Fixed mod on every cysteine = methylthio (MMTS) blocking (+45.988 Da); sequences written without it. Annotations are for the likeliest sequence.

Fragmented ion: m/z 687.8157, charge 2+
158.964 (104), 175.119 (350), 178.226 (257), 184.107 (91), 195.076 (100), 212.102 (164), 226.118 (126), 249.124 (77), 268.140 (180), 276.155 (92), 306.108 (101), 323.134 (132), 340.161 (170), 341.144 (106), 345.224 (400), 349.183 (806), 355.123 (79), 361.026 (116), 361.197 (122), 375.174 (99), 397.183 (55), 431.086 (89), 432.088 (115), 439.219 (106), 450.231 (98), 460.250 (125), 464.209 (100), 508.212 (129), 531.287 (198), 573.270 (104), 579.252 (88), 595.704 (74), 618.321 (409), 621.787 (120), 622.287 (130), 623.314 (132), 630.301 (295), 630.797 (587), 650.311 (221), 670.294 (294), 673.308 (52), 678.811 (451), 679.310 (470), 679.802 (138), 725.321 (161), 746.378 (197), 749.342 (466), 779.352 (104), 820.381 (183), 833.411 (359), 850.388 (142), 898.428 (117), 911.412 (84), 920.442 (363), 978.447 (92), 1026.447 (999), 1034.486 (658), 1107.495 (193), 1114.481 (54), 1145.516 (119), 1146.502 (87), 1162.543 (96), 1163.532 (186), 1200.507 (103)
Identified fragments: y1 = 175.119; y3 = 349.183; y4 = 464.209; y6 = 650.311; y7 = 779.352; y8 = 850.388; y9 = 978.447; y10 = 1107.495; b2 = 268.140; b3 = 397.183; b6 = 725.321; b8 = 911.412; b9 = 1026.447; b11 = 1200.507; b4-NH3 = 508.212; b5-NH3 = 579.252; precursor-H2O 2+ = 678.811; precursor-H2O 2+ isotope = 679.310
Rank 1: (pyro)-QREQAESVDSSR
Estimated probability: 99%
Backbone bonds with an ion: 8 of 11
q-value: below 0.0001
Source protein: Zinc finger CCCH domain-containing protein 13 (Zc3h13, E9Q784)
Location: 996-1007
Neutral mass: 1373.617 Da
Residues the ladder does not order: Q1-R2, S7-V8

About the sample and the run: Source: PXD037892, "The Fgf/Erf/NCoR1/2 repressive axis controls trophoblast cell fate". The sample comes from Mus musculus. Recorded for this sample: strain: TSGFP trophoblast stem cell line; material: trophoblast stem cells; genotype: Tbl1x-3xFlag overexpression; treatment: PD0325901; dose: 3 µM; extract: anti-FLAG co-immunoprecipitation of nuclear extract, on-bead digest; method: Orbitrap Fusion Lumos. Protein digestion was performed with trypsin. Ion dissociation was performed by HCD.